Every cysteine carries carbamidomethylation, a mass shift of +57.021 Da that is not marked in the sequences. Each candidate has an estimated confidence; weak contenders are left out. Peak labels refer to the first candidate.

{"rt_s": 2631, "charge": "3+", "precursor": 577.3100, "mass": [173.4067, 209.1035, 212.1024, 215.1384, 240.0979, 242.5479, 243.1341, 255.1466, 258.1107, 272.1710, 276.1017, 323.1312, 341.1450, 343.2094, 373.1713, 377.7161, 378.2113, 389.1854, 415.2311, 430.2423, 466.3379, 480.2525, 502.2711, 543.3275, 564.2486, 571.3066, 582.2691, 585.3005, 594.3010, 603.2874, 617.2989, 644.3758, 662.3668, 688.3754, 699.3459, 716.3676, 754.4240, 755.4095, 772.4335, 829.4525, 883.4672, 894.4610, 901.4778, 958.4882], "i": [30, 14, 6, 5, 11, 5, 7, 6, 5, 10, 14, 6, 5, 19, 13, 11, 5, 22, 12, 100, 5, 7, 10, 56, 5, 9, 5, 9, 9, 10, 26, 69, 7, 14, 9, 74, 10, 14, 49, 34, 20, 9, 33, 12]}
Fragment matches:
272.1710 → y2
343.2094 → y3
430.2423 → y4
543.3275 → y5
644.3758 → y6
772.4335 → y7
901.4778 → y8
276.1017 → b2
389.1854 → b3
502.2711 → b4
617.2989 → b5
716.3676 → b6
829.4525 → b7
958.4882 → b8
255.1466 → y2-NH3
754.4240 → y7-H2O
755.4095 → y7-NH3
377.7161 → y7-H2O(2+)
378.2113 → y7-NH3(2+)
883.4672 → y8-H2O
662.3668 → y12-H2O(2+)
212.1024 → b2-CH4SO
699.3459 → b6-NH3
688.3754 → a6
571.3066 → precursor-H2O(3+)
215.1384 → TI internal
240.0979 → EQ-H2O internal
243.1341 → IE internal
258.1107 → EQ internal
Rank 1: M(+15.99)QIIDVIEQTISAPR (prob. 99%)
Calculated mass: 1728.9080 Da | Explained intensity: 82% | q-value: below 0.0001 | Measured neutral mass: 1728.908 Da | Order not shown by the fragments: M1-Q2, P14-R15

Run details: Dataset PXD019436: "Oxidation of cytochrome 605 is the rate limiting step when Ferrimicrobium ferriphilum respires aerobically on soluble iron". Source species: Ferrimicrobium acidiphilum DSM 19497. Sample details: strain: DSM 19497; material: cells. Enzyme used for proteolysis: trypsin. For these measurements the instrument was Orbitrap Fusion and fragmentation was done by HCD.